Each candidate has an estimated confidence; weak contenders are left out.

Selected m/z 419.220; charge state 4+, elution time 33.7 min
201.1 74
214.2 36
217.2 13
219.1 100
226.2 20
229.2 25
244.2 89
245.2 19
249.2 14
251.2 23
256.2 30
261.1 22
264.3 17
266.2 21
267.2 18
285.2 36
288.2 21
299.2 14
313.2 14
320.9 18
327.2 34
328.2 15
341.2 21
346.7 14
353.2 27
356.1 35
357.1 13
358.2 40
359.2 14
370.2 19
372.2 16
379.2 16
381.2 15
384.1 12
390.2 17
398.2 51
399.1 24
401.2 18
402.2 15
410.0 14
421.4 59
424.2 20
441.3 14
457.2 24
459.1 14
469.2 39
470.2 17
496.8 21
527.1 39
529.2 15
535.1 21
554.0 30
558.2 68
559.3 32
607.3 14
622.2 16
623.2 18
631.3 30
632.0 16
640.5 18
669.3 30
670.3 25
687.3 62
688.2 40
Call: ADLIHQINELHENK
Posterior probability: 0.95
Alternatives: n/a
Calculated mass: 1672.8533 Da; Share of listed intensity explained: 11%; Backbone bonds with an ion: 5 of 13; Protein: Glycerol-3-phosphate dehydrogenase [NAD(P)+] (gpsA, P46919); Organism: Bacillus subtilis
Peak assignments:
- y2, 261.1
- y3, 390.2
- y4, 527.1
- y5, 640.5
- y10^2, 631.3
- y10^3, 421.4

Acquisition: Organism(s): Bacillus subtilis subsp. subtilis NCIB 3610 = ATCC 6051 = DSM 10. The sample: strain: NCIB 3610; material: pellicle biofilm cells; time: 32 h. The protease used was trypsin. Frag. method: HCD. Low-resolution MS/MS; allow 0.5 m/z on fragment masses.